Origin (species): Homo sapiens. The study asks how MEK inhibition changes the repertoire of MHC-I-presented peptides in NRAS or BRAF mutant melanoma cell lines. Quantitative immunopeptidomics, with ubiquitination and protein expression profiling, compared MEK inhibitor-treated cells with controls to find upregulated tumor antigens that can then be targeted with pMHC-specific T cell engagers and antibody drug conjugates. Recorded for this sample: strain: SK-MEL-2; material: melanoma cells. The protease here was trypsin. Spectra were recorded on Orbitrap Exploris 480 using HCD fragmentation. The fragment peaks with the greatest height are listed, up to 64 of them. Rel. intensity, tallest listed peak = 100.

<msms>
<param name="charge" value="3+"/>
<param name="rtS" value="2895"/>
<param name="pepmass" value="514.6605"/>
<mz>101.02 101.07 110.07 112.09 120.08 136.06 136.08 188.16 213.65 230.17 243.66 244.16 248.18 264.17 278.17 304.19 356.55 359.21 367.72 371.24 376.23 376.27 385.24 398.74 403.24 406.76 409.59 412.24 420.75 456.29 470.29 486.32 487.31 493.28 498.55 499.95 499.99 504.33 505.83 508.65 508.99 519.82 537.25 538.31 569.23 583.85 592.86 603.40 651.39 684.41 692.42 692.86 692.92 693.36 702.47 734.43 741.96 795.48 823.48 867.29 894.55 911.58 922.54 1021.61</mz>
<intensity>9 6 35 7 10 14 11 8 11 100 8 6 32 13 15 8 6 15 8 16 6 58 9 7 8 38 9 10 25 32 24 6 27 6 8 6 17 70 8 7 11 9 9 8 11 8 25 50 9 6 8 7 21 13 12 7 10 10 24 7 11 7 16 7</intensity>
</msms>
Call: RIRELTAVVQK(+229.16)
Reliability: almost certain, 99%
PTMs: a TMT 6/10/11-plex tag on K11
Elemental formula: C65[13C]4H125N20[15N]O18
Calculated monoisotopic mass: 1540.9616 Da
Explained intensity: 53%
Bonds covered: 7 of 10
Source protein: Small ribosomal subunit protein uS3 (RPS3, P23396)
Protein positions: 65-75
Observed mass: 1540.960 Da
Order taken from the database: R1-R3, L5-T6
Explained peaks:
- 230.17: intact tag
- 504.33: y2
- 376.27: y1
- 603.40: y3
- 487.31: y2-NH3
- 420.75: b7++
- 823.48: b7-NH3
- 470.29: b8++
- 922.54: b8-NH3
- 278.17: b4++
- 702.47: y4
- 213.65: b3++
- 508.99: parent-NH3+++
- 412.24: b7-NH3++
- 385.24: b6++
- 651.39: b5-NH3
- 519.82: b9++
- 538.31: b4-NH3
- 583.85: b10++
- 1021.61: b9-NH3
- 508.65: parent-H2O+++
- 112.09: imm. R-NH3
- 244.16: y2-NH3++
- 101.07: imm. Q
- 376.23: b6-H2O++
- 486.32: y2-H2O